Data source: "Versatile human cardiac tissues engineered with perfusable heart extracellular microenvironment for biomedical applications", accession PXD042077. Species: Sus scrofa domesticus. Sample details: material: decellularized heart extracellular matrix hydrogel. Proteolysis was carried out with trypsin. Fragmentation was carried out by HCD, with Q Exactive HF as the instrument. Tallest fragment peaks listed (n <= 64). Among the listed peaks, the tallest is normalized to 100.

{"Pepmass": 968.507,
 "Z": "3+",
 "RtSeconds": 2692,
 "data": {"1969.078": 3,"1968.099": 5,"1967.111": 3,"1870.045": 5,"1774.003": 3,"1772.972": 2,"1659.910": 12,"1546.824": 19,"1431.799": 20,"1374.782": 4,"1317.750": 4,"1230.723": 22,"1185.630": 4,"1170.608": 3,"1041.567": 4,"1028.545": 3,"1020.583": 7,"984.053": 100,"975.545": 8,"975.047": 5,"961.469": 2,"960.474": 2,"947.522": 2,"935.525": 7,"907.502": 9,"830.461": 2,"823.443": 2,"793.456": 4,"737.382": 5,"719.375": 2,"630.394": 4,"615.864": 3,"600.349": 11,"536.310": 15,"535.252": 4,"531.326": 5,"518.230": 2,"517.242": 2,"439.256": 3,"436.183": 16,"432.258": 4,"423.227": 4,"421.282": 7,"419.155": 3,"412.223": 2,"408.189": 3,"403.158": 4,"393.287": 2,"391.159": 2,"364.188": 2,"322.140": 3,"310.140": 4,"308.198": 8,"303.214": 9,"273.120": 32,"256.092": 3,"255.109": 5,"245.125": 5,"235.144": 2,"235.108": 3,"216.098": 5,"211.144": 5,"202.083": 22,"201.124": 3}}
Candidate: NSAYVTWDPPIIDGGSPIINYVVEKR
Est. probability: 99%
Modified residues: none
Formula: C133H203N33O40
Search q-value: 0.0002
Measured neutral mass: 2902.499 Da
Order not shown by the fragments: N1-S2, T6-W7, P10-I11, P17-I18, K25-R26
Fragment assignments: 201.12 VT internal, 202.08 b2, 211.14 PI internal, 235.11 AY internal, 245.13 a3, 255.11 b3-H2O, 256.09 b3-NH3, 273.12 b3, 303.21 y2, 308.20 PPI internal, 310.14 DPP internal, 322.14 SAY internal, 364.19 YVT internal, 408.19 a4, 419.16 b4-NH3, 421.28 PPII internal, 423.23 DPPI internal, 432.26 y3, 436.18 b4, 439.26 PIID internal, 517.24 b5-H2O, 518.23 b5-NH3, 531.33 y4, 535.25 b5, 536.31 PPIID internal, 615.86 y10++, 630.39 y5, 793.46 y6, 830.46 y15++, 907.50 y7, 935.53 y17++, 975.05 y18-H2O++, 975.55 y18-NH3++, 984.05 y18++, 1020.58 y8, 1041.57 y19++, 1230.72 y10, 1317.75 y11, 1374.78 y12, 1431.80 y13, 1546.82 y14, 1659.91 y15, 1870.05 y17, 1967.11 y18, 1968.10 y18 13C